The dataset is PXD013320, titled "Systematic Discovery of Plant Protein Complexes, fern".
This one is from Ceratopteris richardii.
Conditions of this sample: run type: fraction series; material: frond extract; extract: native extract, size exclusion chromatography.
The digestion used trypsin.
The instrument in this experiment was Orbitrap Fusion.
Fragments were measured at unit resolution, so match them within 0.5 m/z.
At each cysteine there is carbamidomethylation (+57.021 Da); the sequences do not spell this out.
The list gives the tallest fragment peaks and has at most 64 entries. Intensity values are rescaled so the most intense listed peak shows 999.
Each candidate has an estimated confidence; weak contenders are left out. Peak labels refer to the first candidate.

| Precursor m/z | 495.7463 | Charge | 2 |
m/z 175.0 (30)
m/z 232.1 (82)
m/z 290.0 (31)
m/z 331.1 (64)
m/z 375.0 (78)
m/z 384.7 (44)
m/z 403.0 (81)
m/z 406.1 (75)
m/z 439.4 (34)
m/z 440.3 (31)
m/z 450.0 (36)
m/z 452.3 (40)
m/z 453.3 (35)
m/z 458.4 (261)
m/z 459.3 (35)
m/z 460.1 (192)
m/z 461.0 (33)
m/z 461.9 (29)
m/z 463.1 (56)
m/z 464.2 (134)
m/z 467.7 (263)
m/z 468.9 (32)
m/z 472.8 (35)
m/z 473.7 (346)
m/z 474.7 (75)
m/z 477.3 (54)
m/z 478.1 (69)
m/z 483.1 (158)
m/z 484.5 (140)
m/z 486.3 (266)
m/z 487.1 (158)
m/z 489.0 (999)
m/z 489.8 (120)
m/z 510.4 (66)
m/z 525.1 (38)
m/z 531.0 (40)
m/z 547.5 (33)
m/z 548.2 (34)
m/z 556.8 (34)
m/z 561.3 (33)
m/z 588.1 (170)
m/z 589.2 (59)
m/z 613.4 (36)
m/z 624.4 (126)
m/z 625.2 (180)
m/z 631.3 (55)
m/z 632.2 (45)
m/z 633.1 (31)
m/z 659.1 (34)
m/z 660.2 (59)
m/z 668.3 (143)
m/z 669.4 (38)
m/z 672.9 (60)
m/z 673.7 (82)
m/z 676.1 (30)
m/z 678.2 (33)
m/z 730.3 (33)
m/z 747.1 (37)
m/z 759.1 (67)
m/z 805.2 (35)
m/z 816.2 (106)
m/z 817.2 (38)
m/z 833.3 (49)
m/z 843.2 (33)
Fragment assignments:
mz,ion
232.1,y2
290.0,b3
331.1,y3
375.0,a4
403.0,b4
460.1,y4
461.0,y4 isotope
531.0,b5
588.1,y5
589.2,y5 isotope
660.2,b6
816.2,y7 or b8
Top candidate: SSDLQEVGR (fairly confident)
Monoisotopic mass: 989.4778 Da
Mass error: +0.3 ppm
Bond coverage: 5 of 8
Protein: Phosphotransferase (KP509_23G007200, A0A8T2RWN8)
Protein's organism: Ceratopteris richardii
Observed mass: 989.478 Da
Order not shown by the fragments: S1-D3, G8-R9